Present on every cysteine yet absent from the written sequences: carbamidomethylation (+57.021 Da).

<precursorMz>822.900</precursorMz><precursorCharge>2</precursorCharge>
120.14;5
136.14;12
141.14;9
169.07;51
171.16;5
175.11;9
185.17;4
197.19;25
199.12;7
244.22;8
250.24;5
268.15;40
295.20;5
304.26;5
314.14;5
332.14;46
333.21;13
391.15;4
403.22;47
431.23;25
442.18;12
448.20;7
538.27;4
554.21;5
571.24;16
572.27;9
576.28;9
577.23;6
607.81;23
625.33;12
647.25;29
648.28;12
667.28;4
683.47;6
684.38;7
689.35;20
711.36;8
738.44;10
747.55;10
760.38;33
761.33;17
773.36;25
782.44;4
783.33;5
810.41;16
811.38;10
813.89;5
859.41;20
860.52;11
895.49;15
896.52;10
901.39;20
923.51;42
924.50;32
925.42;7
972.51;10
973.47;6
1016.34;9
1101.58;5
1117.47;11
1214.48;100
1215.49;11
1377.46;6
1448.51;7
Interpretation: VPAYPTN(+0.98)YLSFSER
Probability: 0.99
Other candidates: none found
Elemental formula: C76H109N17O24
Share of listed intensity explained: 50%
Backbone bonds with an ion: 13 of 13
Source protein: Putative major capsid protein (SPN3US_0075, G5DEG8)
Neutral mass: 1643.785 Da
Order taken from the database: none
Ion assignments: 175.11 (y1), 304.26 (y2), 391.15 (y3), 538.27 (y4), 625.33 (y5), 738.44 (y6), 901.39 (y7), 1016.34 (y8), 1117.47 (y9), 1214.48 (y10), 607.81 (y10 2+), 689.35 (y11 2+), 773.36 (y13 2+), 197.19 (b2), 268.15 (b3), 431.23 (b4), 442.18 (y7-H2O 2+), 250.24 (b3-H2O), 169.07 (a2), 403.22 (a4), 813.89 (prec-H2O 2+), 120.14 (imm. F), 136.14 (imm. Y), 1215.49 (y10 isotope)

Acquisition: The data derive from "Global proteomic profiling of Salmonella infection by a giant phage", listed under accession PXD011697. Organism: Salmonella phage SPN3US. Conditions of this sample: material: cells; medium: M9CA medium with glucose. Proteins were cut into peptides with trypsin. What were the spectra measured on? Orbitrap Fusion Lumos. The fragment scans are low resolution (about ±0.5 m/z).